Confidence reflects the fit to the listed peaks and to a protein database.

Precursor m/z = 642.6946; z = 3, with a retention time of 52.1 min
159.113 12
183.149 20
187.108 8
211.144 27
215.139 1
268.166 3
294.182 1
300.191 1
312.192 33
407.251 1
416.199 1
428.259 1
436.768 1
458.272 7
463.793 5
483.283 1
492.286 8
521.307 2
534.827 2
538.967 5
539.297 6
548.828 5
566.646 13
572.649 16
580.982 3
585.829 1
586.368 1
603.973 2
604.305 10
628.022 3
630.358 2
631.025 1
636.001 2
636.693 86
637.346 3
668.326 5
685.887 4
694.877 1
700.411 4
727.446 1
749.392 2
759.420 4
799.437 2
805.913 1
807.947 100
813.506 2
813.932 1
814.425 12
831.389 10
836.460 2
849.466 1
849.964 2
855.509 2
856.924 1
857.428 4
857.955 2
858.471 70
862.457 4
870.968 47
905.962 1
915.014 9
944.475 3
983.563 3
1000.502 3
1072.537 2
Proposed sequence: PLTPFSIEDILNKPSVR
Conf.: near certain, 99%
Lower-ranked matches: none
Monoisotopic mass: 1925.0622 Da
Precursor error: -0.1 ppm
Explained intensity: 72%
Cleavages seen: 12 of 16
Peaks accounted for:
- 458.272: y4
- 586.368: y5
- 700.411: y6
- 407.251: y7(2+)
- 463.793: y8(2+)
- 521.307: y9(2+)
- 585.829: y10(2+)
- 685.887: y12(2+)
- 759.420: y13(2+)
- 807.947: y14(2+)
- 538.967: y14(3+)
- 858.471: y15(2+)
- 572.649: y15(3+)
- 915.014: y16(2+)
- 211.144: b2
- 312.192: b3
- 1000.502: b9
- 799.437: y14-NH3(2+)
- 849.466: y15-H2O(2+)
- 849.964: y15-NH3(2+)
- 294.182: b3-H2O
- 183.149: a2
- 636.693: precursor-H2O(3+)
- 159.113: internal-SV-CO
- 187.108: internal-SV
- 215.139: internal-LT
- 539.297: y14(3+) M+1

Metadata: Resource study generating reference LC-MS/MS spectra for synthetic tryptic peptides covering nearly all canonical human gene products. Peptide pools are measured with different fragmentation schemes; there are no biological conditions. The fragments were produced by HCD. Source: synthetic peptides.